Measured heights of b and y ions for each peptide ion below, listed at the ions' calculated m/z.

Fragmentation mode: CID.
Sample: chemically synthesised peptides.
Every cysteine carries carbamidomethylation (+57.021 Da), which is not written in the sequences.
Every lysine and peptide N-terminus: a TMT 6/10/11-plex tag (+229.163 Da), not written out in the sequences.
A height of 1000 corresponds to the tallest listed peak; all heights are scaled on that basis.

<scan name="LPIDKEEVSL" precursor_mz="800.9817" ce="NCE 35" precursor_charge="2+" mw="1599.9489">
<moz>343.254 440.307 513.342 553.391 577.863 629.858 642.384 668.418 691.918 735.434 933.545 1048.572 1154.719 1161.656 1258.709</moz>
<intensity>500 20 50 40 230 70 860 700 880 470 680 70 10 20 1000</intensity>
<annotation>"b(1)" "b(2)" "b(5)++" "b(3)" "b(6)++" "y(9)++" "b(7)++" "b(4)" "b(8)++" "b(9)++" "y(6)" "y(7)" "b(6)" "y(8)" "y(9)"</annotation>
</scan>

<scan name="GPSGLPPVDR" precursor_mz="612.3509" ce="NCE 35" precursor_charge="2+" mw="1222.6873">
<moz>175.119 287.192 290.146 469.259 471.276 486.267 528.298 583.320 641.382 696.404 738.435 753.425 840.457 934.556 937.510 1049.583</moz>
<intensity>120 170 20 40 80 40 380 420 1000 50 40 80 50 90 270 680</intensity>
<annotation>"y(1)" "b(1)" "y(2)" "y(9)++" "b(3)" "y(4)" "b(4)" "y(5)" "b(5)" "y(6)" "b(6)" "y(7)" "y(8)" "b(8)" "y(9)" "b(9)"</annotation>
</scan>

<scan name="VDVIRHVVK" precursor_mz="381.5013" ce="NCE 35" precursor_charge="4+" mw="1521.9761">
<moz>238.176 287.710 289.862 317.198 350.220 360.580 376.276 398.922 406.763 434.290 444.266 475.344 490.832 524.827 543.334</moz>
<intensity>20 20 20 50 70 610 210 20 30 20 210 1000 40 390 20</intensity>
<annotation>"y(2)++" "y(3)++" "y(5)+++" "b(6)+++" "b(7)+++" "y(7)+++" "y(1)" "y(8)+++" "b(5)++" "y(5)++" "b(2)" "y(2)" "y(6)++" "b(7)++" "b(3)"</annotation>
</scan>

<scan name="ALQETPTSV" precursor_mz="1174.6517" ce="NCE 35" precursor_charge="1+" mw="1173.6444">
<moz>403.219 414.291 504.266 542.350 671.393 761.368 772.440 869.493 874.452 970.541 1057.573</moz>
<intensity>30 140 10 320 770 10 1000 20 30 200 300</intensity>
<annotation>"y(4)" "b(2)" "y(5)" "b(3)" "b(4)" "y(7)" "b(5)" "b(6)" "y(8)" "b(7)" "b(8)"</annotation>
</scan>

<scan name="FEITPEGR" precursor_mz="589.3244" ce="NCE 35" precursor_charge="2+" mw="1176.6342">
<moz>175.119 232.140 361.183 377.239 401.209 458.236 506.281 559.283 619.365 672.367 720.413 801.410 817.466 946.508 1003.530</moz>
<intensity>30 690 10 160 20 150 560 170 350 350 700 240 20 1000 140</intensity>
<annotation>"y(1)" "y(2)" "y(3)" "b(1)" "y(7)++" "y(4)" "b(2)" "y(5)" "b(3)" "y(6)" "b(4)" "y(7)" "b(5)" "b(6)" "b(7)"</annotation>
</scan>

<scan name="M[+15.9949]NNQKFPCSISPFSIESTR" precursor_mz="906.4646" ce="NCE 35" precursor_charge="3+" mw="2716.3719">
<moz>363.199 377.206 468.743 491.249 492.241 512.259 545.808 568.801 605.291 619.342 667.868 692.357 733.350 740.859 747.884 791.400 814.393 839.426 847.942 891.458 936.479 993.022 1013.518 1023.511 1057.034 1090.608 1113.576 1136.595 1171.094 1178.098 1221.614 1223.627 1237.676 1272.137 1383.657 1480.710 1494.760 1581.792 1627.778 1985.036</moz>
<intensity>145 120 12 36 84 12 229 24 289 675 48 145 205 157 181 289 120 108 349 410 1000 458 157 855 470 181 241 217 470 374 96 241 120 265 60 783 36 24 96 24</intensity>
<annotation>"y(3)" "b(1)" "y(8)++" "b(2)" "y(4)" "y(9)++" "b(5)++" "y(10)++" "b(3)" "b(6)++" "b(7)++" "y(6)" "b(4)" "y(13)++" "b(8)++" "b(9)++" "y(14)++" "y(7)" "b(10)++" "b(11)++" "y(8)" "y(15)++" "b(13)++" "y(9)" "b(14)++" "b(5)" "b(15)++" "y(10)" "y(18)++" "b(16)++" "b(17)++" "y(11)" "b(6)" "b(18)++" "y(12)" "y(13)" "b(8)" "b(9)" "y(14)" "y(15)"</annotation>
</scan>

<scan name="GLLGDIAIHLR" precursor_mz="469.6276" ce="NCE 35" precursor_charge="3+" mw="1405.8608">
<moz>175.119 213.135 269.677 288.203 305.195 361.737 400.276 419.251 425.262 447.761 513.360 538.346 560.846 570.381 609.383 616.882 685.408 722.467 798.492 869.529 894.516 982.613</moz>
<intensity>40 120 160 130 210 370 260 40 570 50 120 560 130 70 590 60 1000 40 170 180 10 50</intensity>
<annotation>"y(1)" "y(3)++" "y(4)++" "y(2)" "y(5)++" "y(6)++" "b(2)" "y(7)++" "y(3)" "y(8)++" "b(3)" "y(4)" "y(10)++" "b(4)" "y(5)" "b(10)++" "b(5)" "y(6)" "b(6)" "b(7)" "y(8)" "b(8)"</annotation>
</scan>

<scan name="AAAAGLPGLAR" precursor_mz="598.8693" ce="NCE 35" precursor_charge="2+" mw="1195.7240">
<moz>175.119 246.156 257.161 301.207 359.240 372.244 377.732 416.262 443.282 448.769 513.314 514.319 571.340 626.398 683.420 684.424 754.457 781.477 825.494 838.498 896.531 951.582 1022.620</moz>
<intensity>110 10 20 230 20 200 40 160 310 30 340 320 710 100 320 1000 360 10 410 140 430 120 170</intensity>
<annotation>"y(1)" "y(2)" "y(5)++" "b(1)" "y(3)" "b(2)" "y(8)++" "y(4)" "b(3)" "y(10)++" "y(5)" "b(4)" "b(5)" "y(6)" "y(7)" "b(6)" "y(8)" "b(7)" "y(9)" "b(8)" "y(10)" "b(9)" "b(10)"</annotation>
</scan>

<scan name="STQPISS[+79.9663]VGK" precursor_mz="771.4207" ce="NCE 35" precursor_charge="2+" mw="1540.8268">
<moz>317.202 376.276 393.702 418.250 433.297 450.244 532.366 546.308 562.799 613.323 643.361 699.364 756.445 786.396 843.477 899.480 996.533 1109.544 1166.566 1225.639</moz>
<intensity>120 310 10 130 410 10 650 1000 30 60 140 340 650 40 240 280 620 40 170 80</intensity>
<annotation>"b(1)" "y(1)" "y(5)++" "b(2)" "y(2)" "y(6)++" "y(3)" "b(3)" "y(8)++" "y(9)++" "b(4)" "y(4)" "b(5)" "y(5)" "b(6)" "y(6)" "y(7)" "b(8)" "b(9)" "y(9)"</annotation>
</scan>

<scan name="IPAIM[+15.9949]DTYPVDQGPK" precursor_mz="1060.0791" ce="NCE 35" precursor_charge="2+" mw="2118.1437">
<moz>343.254 376.276 440.307 473.328 485.282 511.344 530.350 624.428 658.409 771.464 773.435 872.504 886.491 888.956 969.557 987.538 1132.620 1150.602 1233.668 1247.654 1346.723 1348.695 1461.750 1495.730 1589.808 1608.814 1646.830 1679.851 1776.904</moz>
<intensity>250 40 10 150 10 70 170 140 590 30 190 20 250 420 1000 70 220 210 540 20 50 130 350 70 50 20 30 10 350</intensity>
<annotation>"b(1)" "y(1)" "b(2)" "y(2)" "y(7)++" "b(3)" "y(3)" "b(4)" "y(4)" "b(5)" "y(5)" "y(6)" "b(6)" "y(14)++" "y(7)" "b(7)" "y(8)" "b(8)" "y(9)" "b(9)" "b(10)" "y(10)" "b(11)" "y(11)" "b(12)" "y(12)" "b(13)" "y(13)" "y(14)"</annotation>
</scan>

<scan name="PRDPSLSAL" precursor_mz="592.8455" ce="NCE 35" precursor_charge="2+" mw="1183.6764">
<moz>203.139 290.171 327.223 391.722 403.255 448.264 483.324 491.780 527.298 587.340 598.351 702.367 782.436 858.468 895.520 982.552 1053.589</moz>
<intensity>40 20 10 50 30 110 380 500 1000 90 590 10 40 10 160 90 50</intensity>
<annotation>"y(2)" "y(3)" "b(1)" "b(5)++" "y(4)" "b(6)++" "b(2)" "b(7)++" "b(8)++" "y(6)" "b(3)" "y(7)" "b(5)" "y(8)" "b(6)" "b(7)" "b(8)"</annotation>
</scan>